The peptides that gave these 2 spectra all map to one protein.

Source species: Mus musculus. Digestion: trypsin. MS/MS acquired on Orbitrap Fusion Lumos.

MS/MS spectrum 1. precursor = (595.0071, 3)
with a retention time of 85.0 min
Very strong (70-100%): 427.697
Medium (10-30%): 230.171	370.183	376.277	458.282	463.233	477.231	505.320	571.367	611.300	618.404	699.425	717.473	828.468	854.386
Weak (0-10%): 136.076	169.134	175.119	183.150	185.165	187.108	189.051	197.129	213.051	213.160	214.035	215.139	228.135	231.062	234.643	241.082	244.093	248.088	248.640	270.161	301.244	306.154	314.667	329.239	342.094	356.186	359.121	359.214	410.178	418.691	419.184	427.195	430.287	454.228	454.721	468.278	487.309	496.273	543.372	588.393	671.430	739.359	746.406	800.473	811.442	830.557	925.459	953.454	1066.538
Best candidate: [TMT6plex]-EHDQDVLVLEK[TMT6plex] - 0.99
Annotated peaks: 185.165 = int. VL-CO; 213.160 = int. VL; 230.171 = tag ion; 244.093 = int. DQ; 248.640 = b2++; 306.154 = b3++; 359.121 = int. DQD; 359.214 = b1+; 370.183 = b4++; 376.277 = y1+; 418.691 = b5-H2O++; 419.184 = b5-NH3++; 427.697 = b5++; 468.278 = a2+; 477.231 = b6++; 487.309 = y2-H2O+; 496.273 = b2+; 505.320 = y2+; 611.300 = b3+; 618.404 = y3+; 717.473 = y4+; 739.359 = b4+; 830.557 = y5+; 854.386 = b5+; 925.459 = a6+; 953.454 = b6+; 1066.538 = b7+

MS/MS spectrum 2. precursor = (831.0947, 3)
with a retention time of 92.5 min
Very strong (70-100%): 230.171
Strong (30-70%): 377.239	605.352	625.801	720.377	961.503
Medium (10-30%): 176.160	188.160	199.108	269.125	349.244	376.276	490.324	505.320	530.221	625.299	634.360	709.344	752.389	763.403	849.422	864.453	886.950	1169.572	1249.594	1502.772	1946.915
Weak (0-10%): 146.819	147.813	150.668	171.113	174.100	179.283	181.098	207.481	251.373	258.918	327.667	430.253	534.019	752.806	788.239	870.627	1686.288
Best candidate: [TMT6plex]-FLDDEREDAPLPTEEEK[TMT6plex] - 0.99
Annotated peaks: 171.113 = int. PT-CO; 181.098 = int. PT-H2O; 199.108 = int. PT; 230.171 = tag ion; 349.244 = a1+; 376.276 = y1+; 377.239 = b1+; 490.324 = b2+; 505.320 = y2+; 530.221 = int. DERE; 605.352 = b3+; 625.299 = b8++; 625.801 = b8++ iso1; 634.360 = y3+; 709.344 = b10++; 720.377 = b4+; 763.403 = y4+; 849.422 = b5+; 864.453 = y5+; 961.503 = y6+; 1249.594 = b8+

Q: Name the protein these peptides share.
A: Rap guanine nucleotide exchange factor 4 (Rapgef4, Q9EQZ6).

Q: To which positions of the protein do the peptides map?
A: FLDDEREDAPLPTEEEK (289-305), EHDQDVLVLEK (469-479).

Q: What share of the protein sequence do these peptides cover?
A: The sequence coverage is 28 of 1011 residues, equal to 3%.